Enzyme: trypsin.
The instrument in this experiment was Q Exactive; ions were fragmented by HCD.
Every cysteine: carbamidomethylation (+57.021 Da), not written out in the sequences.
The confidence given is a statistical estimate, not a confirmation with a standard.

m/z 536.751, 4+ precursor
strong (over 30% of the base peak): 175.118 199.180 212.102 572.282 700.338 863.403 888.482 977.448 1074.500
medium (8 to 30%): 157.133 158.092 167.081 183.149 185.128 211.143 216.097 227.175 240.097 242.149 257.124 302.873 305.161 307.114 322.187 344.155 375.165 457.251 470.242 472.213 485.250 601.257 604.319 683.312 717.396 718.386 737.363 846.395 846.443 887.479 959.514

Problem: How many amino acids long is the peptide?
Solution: It contains 17 residues.

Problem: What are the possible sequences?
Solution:
  SQQQEPLVCPNYQSYFR (firm, 99%)

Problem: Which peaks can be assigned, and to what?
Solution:
mz,ion
158.092,y1-NH3
175.118,y1
183.149,internal PL-CO
211.143,internal PL
212.102,internal PN
216.097,b2
257.124,internal QQ
305.161,y2-NH3
322.187,y2
344.155,b3
375.165,internal PNY
470.242,internal PLVC
472.213,b4
485.250,y3
572.282,y4
601.257,b5
683.312,y5-NH3
700.338,y5
863.403,y6
977.448,y7
1074.500,y8

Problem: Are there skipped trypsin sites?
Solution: Missed cleavages: none.

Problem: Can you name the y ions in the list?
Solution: y1, y2, y3, y4, y5, y6, y7 and y8.

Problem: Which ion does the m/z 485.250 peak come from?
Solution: Ion: y3. m/z: 485.250. Corresponds to the last 3 residues (YFR), charge 1+.